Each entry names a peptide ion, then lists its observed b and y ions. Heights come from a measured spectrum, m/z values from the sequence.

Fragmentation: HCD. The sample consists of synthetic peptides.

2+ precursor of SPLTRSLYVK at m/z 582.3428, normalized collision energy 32
#1 147.1128 -> I=654 <y1>
#2 185.0921 -> I=108 <b2>
#3 246.1812 -> I=304 <y2>
#4 298.1761 -> I=33 <b3>
#5 321.6821 -> I=16 <b6++>
#6 378.2242 -> I=94 <b7++>
#7 399.2238 -> I=7 <b4>
#8 409.2445 -> I=107 <y3>
#9 459.7558 -> I=168 <b8++>
#10 490.3004 -> I=41 <y8++>
#11 509.2900 -> I=28 <b9++>
#12 522.3286 -> I=15 <y4>
#13 538.8268 -> I=289 <y9++>
#14 555.3250 -> I=64 <b5>
#15 609.3607 -> I=28 <y5>
#16 642.3569 -> I=44 <b6>
#17 755.4410 -> I=352 <b7>
#18 765.4617 -> I=34 <y6>
#19 866.5094 -> I=153 <y7>
#20 918.5043 -> I=999 <b8>
#21 979.5935 -> I=162 <y8>
#22 1017.5728 -> I=581 <b9>
#23 1076.6462 -> I=19 <y9>

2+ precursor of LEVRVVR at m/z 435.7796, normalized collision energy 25
#1 175.1190 -> I=144 <y1>
#2 243.1339 -> I=82 <b2>
#3 265.1821 -> I=5 <y4++>
#4 274.1874 -> I=12 <y2>
#5 314.7163 -> I=999 <y5++>
#6 342.2024 -> I=5 <b3>
#7 348.7238 -> I=5 <b6++>
#8 373.2558 -> I=26 <y3>
#9 379.2376 -> I=17 <y6++>
#10 498.3035 -> I=17 <b4>
#11 529.3569 -> I=2 <y4>
#12 597.3719 -> I=21 <b5>
#13 628.4253 -> I=6 <y5>
#14 696.4403 -> I=101 <b6>

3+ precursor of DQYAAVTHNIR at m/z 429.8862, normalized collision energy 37
#1 175.1190 -> I=236 <y1>
#2 244.0928 -> I=288 <b2>
#3 270.1561 -> I=351 <y4++>
#4 288.2030 -> I=103 <y2>
#5 320.6799 -> I=339 <y5++>
#6 370.2141 -> I=121 <y6++>
#7 402.2459 -> I=400 <y3>
#8 405.7327 -> I=103 <y7++>
#9 407.1561 -> I=17 <b3>
#10 441.2512 -> I=82 <y8++>
#11 539.3049 -> I=580 <y4>
#12 640.3525 -> I=999 <y5>
#13 739.4210 -> I=308 <y6>
#14 810.4581 -> I=332 <y7>
#15 881.4952 -> I=123 <y8>

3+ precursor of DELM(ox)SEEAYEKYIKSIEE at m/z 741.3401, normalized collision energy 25
#1 148.0604 -> I=260 <y1>
#2 245.0768 -> I=871 <b2>
#3 277.1030 -> I=49 <y2>
#4 358.1609 -> I=312 <b3>
#5 390.1871 -> I=17 <y3>
#6 477.2191 -> I=31 <y4>
#7 505.1963 -> I=174 <b4>
#8 505.2819 -> I=43 <y8++>
#9 569.8032 -> I=29 <y9++>
#10 592.2283 -> I=18 <b5>
#11 605.3141 -> I=81 <y5>
#12 651.3348 -> I=66 <y10++>
#13 686.8534 -> I=62 <y11++>
#14 718.3981 -> I=63 <y6>
#15 751.3747 -> I=140 <y12++>
#16 815.8960 -> I=163 <y13++>
#17 859.4120 -> I=999 <y14++>
#18 881.4615 -> I=68 <y7>
#19 932.9297 -> I=871 <y15++>
#20 989.4717 -> I=563 <y16++>
#21 1009.5565 -> I=37 <y8>

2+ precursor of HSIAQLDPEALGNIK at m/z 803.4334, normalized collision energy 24
#1 147.1128 -> I=170 <y1>
#2 225.0982 -> I=512 <b2>
#3 260.1969 -> I=75 <y2>
#4 338.1823 -> I=263 <b3>
#5 409.2194 -> I=222 <b4>
#6 431.2613 -> I=168 <y4>
#7 537.2780 -> I=330 <b5>
#8 544.3453 -> I=49 <y5>
#9 588.3064 -> I=130 <b11++>
#10 615.3824 -> I=125 <y6>
#11 616.8171 -> I=70 <b12++>
#12 650.3621 -> I=220 <b6>
#13 730.3806 -> I=103 <b14++>
#14 734.9039 -> I=86 <y14++>
#15 765.3890 -> I=949 <b7>
#16 841.4778 -> I=999 <y8>
#17 956.5048 -> I=343 <y9>
#18 991.4843 -> I=116 <b9>
#19 1062.5215 -> I=81 <b10>
#20 1069.5887 -> I=265 <y10>
#21 1175.6055 -> I=126 <b11>
#22 1197.6473 -> I=199 <y11>
#23 1232.6270 -> I=72 <b12>
#24 1268.6844 -> I=367 <y12>
#25 1346.6699 -> I=128 <b13>
#26 1381.7686 -> I=345 <y13>
#27 1468.8005 -> I=170 <y14>